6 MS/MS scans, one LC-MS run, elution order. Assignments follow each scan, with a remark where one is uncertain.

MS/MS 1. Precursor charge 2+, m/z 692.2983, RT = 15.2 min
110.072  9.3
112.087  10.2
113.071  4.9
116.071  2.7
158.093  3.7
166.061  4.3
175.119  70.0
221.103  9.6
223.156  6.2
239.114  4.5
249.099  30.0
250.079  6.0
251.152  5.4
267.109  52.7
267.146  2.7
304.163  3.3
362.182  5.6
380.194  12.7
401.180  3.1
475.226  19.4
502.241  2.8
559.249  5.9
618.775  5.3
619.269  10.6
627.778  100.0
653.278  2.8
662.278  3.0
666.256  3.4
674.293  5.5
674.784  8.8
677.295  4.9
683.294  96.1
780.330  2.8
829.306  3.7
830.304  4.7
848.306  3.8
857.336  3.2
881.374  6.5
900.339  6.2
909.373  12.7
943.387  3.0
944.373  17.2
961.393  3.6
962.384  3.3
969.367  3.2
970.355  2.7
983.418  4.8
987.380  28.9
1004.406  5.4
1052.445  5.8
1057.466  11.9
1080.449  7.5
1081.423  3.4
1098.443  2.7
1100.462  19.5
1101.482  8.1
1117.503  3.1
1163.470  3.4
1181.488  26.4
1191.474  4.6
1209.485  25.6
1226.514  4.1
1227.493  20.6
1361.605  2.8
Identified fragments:
| m/z | ion |
|---|---|
| 175.119 | y1 |
| 304.163 | y2 |
| 475.226 | y4 |
| 1004.406 | y9 |
| 559.249 | y10++ |
| 627.778 | y11++ |
| 267.109 | b2 |
| 380.194 | b3 |
| 909.373 | b8 |
| 1209.485 | b11 |
| 158.093 | y1-NH3 |
| 401.180 | y3-NH3 |
| 829.306 | y7-NH3 |
| 900.339 | y8-NH3 |
| 987.380 | y9-NH3 |
| 1100.462 | y10-NH3 |
| 618.775 | y11-H2O++ |
| 619.269 | y11-NH3++ |
| 249.099 | b2-H2O |
| 362.182 | b3-H2O |
| 1191.474 | b11-H2O |
| 239.114 | a2 |
| 881.374 | a8 |
| 1181.488 | a11 |
| 683.294 | precursor-H2O++ |
| 223.156 | internal HI-CO |
| 251.152 | internal HI |
| 110.072 | H immonium |
| 112.087 | R-NH3 immonium |
Interpretation: EHISAYGEGNER and a sodium ion in place of a proton (+21.982 Da), position not fixed by the fragments
How sure: probable
Alternatives: none found
Neutral mass: 1382.582 Da

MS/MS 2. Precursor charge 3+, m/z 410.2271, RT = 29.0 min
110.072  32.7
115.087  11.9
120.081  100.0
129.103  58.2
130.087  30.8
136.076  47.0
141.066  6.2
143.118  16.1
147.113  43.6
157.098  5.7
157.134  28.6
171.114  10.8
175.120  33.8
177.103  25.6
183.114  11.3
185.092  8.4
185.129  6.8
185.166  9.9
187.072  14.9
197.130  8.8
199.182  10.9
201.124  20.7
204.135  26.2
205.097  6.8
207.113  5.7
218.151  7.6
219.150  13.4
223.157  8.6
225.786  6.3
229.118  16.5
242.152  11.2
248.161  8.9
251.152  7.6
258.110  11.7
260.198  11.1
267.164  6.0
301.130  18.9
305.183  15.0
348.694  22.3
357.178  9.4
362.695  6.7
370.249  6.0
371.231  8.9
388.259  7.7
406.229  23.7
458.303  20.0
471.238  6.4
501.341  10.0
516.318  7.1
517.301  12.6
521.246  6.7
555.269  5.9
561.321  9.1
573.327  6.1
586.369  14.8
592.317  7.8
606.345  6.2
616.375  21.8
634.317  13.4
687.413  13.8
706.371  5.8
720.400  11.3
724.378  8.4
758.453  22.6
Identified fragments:
| m/z | ion |
|---|---|
| 147.113 | y1 |
| 204.135 | y2 |
| 305.183 | y3 |
| 406.229 | y4 |
| 758.453 | y8 |
| 301.130 | b2 |
| 471.238 | b4 |
| 724.378 | b7 |
| 362.695 | b7++ |
| 129.103 | y1-H2O |
| 130.087 | y1-NH3 |
| 706.371 | b7-H2O |
| 110.072 | H immonium |
| 136.076 | Y immonium |
Interpretation: YHLGLT[-18.0106]GVTTGK
How sure: probable
Alternatives: none found
Monoisotopic mass: 1227.6612 Da
Neutral mass: 1227.659 Da

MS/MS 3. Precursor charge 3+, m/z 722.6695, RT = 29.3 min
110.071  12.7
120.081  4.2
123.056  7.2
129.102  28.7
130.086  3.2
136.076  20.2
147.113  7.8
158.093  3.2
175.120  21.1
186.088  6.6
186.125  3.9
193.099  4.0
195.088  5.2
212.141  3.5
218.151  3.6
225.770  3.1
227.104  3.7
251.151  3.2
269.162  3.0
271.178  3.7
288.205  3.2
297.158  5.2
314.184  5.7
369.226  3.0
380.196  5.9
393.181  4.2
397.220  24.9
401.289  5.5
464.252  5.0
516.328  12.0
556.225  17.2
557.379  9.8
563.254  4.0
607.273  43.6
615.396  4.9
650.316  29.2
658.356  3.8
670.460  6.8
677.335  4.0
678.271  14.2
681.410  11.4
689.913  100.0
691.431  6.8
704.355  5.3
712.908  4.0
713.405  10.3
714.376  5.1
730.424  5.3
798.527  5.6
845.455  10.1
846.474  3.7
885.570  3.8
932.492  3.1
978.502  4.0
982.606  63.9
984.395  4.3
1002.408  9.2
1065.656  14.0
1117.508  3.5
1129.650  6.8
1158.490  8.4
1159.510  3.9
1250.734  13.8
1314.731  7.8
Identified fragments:
| m/z | ion |
|---|---|
| 147.113 | y1 |
| 516.328 | y5 |
| 615.396 | y6 |
| 730.424 | y7 |
| 845.455 | y8 |
| 1002.408 | b8 |
| 1158.490 | b10 |
| 129.102 | y1-H2O |
| 130.086 | y1-NH3 |
| 984.395 | b8-H2O |
| 136.076 | Y immonium |
Interpretation: EDEERLDDVGYDDVGGVRK
How sure: possible
Alternatives: EDEDRLDEVGYDDVGGVRK, possible
More than one sequence is compatible with the scan.
Neutral mass: 2164.987 Da

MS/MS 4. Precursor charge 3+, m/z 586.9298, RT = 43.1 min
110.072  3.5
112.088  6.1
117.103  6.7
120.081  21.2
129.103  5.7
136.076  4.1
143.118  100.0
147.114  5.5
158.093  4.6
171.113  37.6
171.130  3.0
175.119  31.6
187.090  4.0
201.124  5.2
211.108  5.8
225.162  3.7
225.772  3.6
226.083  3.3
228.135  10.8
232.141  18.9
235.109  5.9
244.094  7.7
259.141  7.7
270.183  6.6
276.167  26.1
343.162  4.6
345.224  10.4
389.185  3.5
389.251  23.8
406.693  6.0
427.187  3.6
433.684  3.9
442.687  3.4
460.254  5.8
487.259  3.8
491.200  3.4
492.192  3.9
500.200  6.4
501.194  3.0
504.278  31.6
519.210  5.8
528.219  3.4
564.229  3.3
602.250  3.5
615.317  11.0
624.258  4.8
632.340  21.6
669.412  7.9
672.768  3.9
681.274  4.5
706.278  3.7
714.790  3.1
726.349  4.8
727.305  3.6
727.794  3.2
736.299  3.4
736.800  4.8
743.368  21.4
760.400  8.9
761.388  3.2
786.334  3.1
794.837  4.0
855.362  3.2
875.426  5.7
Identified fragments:
| m/z | ion |
|---|---|
| 175.119 | y1 |
| 276.167 | y2 |
| 389.251 | y3 |
| 504.278 | y4 |
| 632.340 | y5 |
| 760.400 | y6 |
| 875.426 | y7 |
| 681.274 | y11++ |
| 794.837 | y13++ |
| 171.113 | b2 |
| 270.183 | b3 |
| 158.093 | y1-NH3 |
| 259.141 | y2-NH3 |
| 487.259 | y4-NH3 |
| 615.317 | y5-NH3 |
| 743.368 | y6-NH3 |
| 672.768 | y11-NH3++ |
| 736.299 | y12-H2O++ |
| 736.800 | y12-NH3++ |
| 786.334 | y13-NH3++ |
| 143.118 | a2 |
| 228.135 | internal VQ |
| 235.109 | internal FS |
| 244.094 | internal QD |
| 343.162 | internal VQD |
| 112.088 | R-NH3 immonium |
| 120.081 | F immonium |
Interpretation: GLVQDFSDDQQDITR, carrying a sodium ion in place of a proton (+21.982 Da) at an undetermined site
How sure: probable
Alternatives: none found
Neutral mass: 1757.768 Da

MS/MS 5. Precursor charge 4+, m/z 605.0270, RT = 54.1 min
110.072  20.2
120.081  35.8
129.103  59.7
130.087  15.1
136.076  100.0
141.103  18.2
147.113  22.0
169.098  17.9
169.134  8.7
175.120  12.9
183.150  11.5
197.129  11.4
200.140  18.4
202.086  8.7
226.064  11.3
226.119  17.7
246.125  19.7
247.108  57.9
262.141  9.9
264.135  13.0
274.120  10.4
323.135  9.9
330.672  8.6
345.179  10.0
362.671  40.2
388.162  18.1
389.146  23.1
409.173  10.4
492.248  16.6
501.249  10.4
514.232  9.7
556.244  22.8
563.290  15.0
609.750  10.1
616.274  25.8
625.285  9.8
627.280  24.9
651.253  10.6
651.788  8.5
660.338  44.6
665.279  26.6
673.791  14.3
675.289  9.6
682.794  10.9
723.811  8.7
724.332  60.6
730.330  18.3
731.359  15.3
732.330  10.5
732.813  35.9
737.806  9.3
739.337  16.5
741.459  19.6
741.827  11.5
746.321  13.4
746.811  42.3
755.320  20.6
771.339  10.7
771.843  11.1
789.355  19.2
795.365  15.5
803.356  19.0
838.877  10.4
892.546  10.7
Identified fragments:
| m/z | ion |
|---|---|
| 147.113 | y1 |
| 262.141 | y2 |
| 409.173 | y3 |
| 556.244 | y4 |
| 627.280 | y5 |
| 724.332 | y6 |
| 362.671 | y6++ |
| 795.365 | y7 |
| 771.339 | y13++ |
| 673.791 | b11++ |
| 755.320 | b12++ |
| 129.103 | y1-H2O |
| 130.087 | y1-NH3 |
| 345.179 | y3-CH4SO |
| 492.248 | y4-CH4SO |
| 660.338 | y6-CH4SO |
| 330.672 | y6-CH4SO++ |
| 739.337 | y13-CH4SO++ |
| 274.120 | b2-H2O |
| 388.162 | b3-H2O |
| 389.146 | b3-NH3 |
| 501.249 | b4-H2O |
| 616.274 | b5-H2O |
| 665.279 | b11-NH3++ |
| 746.321 | b12-H2O++ |
| 746.811 | b12-NH3++ |
| 803.356 | b13-NH3++ |
| 838.877 | b14-NH3++ |
| 264.135 | a2 |
| 141.103 | internal AP-CO |
| 169.098 | internal AP |
| 120.081 | F immonium |
| 136.076 | Y immonium |
| 771.843 | y13++ M+1 |
Interpretation: QYNLDNKLDGFYIAPAFM[+15.9949]DK, carrying a potassium ion in place of a proton (+37.956 Da) at an undetermined site
How sure: probable
Alternatives: none found
Neutral mass: 2416.079 Da

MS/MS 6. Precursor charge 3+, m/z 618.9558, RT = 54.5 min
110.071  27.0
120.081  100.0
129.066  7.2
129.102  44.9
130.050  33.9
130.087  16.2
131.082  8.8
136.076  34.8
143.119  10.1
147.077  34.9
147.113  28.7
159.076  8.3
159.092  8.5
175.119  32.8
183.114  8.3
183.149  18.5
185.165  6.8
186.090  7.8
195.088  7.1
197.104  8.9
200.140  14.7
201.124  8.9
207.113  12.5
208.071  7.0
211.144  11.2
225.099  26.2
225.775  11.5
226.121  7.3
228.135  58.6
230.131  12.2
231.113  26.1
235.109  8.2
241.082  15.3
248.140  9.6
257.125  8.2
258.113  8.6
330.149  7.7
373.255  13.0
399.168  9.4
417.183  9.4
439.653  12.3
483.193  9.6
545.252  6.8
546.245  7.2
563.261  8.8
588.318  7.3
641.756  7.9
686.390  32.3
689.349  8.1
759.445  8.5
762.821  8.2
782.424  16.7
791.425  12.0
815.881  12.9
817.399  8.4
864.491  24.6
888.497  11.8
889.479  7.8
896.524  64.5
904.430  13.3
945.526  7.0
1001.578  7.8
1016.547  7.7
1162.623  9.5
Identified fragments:
| m/z | ion |
|---|---|
| 147.113 | y1 |
| 815.881 | y15++ |
| 225.099 | b2 |
| 439.653 | b8++ |
| 641.756 | b12++ |
| 762.821 | b14++ |
| 129.102 | y1-H2O |
| 130.087 | y1-NH3 |
| 197.104 | a2 |
| 110.071 | H immonium |
| 120.081 | F immonium |
Interpretation: SHGLSDQDFSAVIEALK with a calcium ion in place of two protons (+37.947 Da); the site is not settled
How sure: possible
Alternatives: none found
Neutral mass: 1853.846 Da

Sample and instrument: Digestion enzyme: trypsin. Peptide fragmentation: HCD.